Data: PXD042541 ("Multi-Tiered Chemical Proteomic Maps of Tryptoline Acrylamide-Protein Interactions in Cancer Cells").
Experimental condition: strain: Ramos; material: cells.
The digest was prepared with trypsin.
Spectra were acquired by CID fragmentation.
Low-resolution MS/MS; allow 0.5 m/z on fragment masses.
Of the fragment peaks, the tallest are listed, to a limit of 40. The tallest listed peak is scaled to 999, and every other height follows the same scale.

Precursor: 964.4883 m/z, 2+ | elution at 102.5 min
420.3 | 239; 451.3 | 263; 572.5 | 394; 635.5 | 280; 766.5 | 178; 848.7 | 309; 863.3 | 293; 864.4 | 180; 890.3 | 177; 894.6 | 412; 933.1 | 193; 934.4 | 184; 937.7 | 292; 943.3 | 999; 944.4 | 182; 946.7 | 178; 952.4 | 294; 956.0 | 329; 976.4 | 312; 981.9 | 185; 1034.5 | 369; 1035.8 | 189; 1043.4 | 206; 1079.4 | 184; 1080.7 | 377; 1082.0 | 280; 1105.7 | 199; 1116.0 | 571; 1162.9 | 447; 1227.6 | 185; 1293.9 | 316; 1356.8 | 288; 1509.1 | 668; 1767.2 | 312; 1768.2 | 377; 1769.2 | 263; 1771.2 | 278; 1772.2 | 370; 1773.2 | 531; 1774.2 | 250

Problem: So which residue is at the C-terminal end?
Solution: The residue is arginine (R).

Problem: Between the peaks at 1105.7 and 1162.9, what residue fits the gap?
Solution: The match is glycine (G): gap 57.2, residue mass 57.0.

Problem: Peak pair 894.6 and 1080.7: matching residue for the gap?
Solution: Observed difference: 186.1. Matching residue: tryptophan (W). Residue mass: 186.1.

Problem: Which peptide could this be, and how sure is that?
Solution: [+304.2071]-DTNMGAWFEAQVVR, probability 0.99

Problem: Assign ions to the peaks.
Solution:
1509.1 → y13
1162.9 → y10
894.6 → b6
572.5 → y5
1080.7 → b7
956.0 → parent-18(2+)
1293.9 → y11
848.7 → y7
1356.8 → b9
635.5 → b3
420.3 → b1
1105.7 → y9
766.5 → b4